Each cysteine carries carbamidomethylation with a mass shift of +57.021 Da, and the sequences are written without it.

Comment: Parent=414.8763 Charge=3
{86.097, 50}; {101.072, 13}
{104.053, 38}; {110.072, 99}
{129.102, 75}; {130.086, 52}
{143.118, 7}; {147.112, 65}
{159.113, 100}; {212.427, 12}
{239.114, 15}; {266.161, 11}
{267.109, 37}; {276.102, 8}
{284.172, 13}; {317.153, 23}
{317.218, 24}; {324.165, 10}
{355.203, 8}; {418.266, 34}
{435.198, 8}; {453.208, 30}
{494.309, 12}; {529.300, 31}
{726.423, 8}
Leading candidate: SVHEPM[+15.9949]QTGIK [firm]
PTMs: oxidation on M6
Calculated monoisotopic mass: 1241.6074 Da
Matched intensity: 88%
Bond coverage: 5 of 10
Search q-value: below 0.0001
Protein: F0F1 ATP synthase subunit alpha (atpA, A0ACD4B1R8)
Order not shown by the fragments: S1-H3, P5-Q7, G9-I10
Peak identities:
- y3^2+, 159.113
- imm. H, 110.072
- y1-18, 129.102
- y1, 147.112
- y1-17, 130.086
- imm. L/I, 86.097
- imm. M, 104.053
- HE internal, 267.109
- y4, 418.266
- y5-17, 529.300
- b4, 453.208
- y3, 317.218
- HE-28 internal, 239.114
- imm. Q, 101.072
- b3, 324.165
- b4-18, 435.198
- M[+15.9949]Q internal, 276.102

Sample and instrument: Organism of origin: Microbacterium sp. Experimental condition: strain: Viu2A. Proteins were cut into peptides with trypsin. Measured on Q Exactive HF.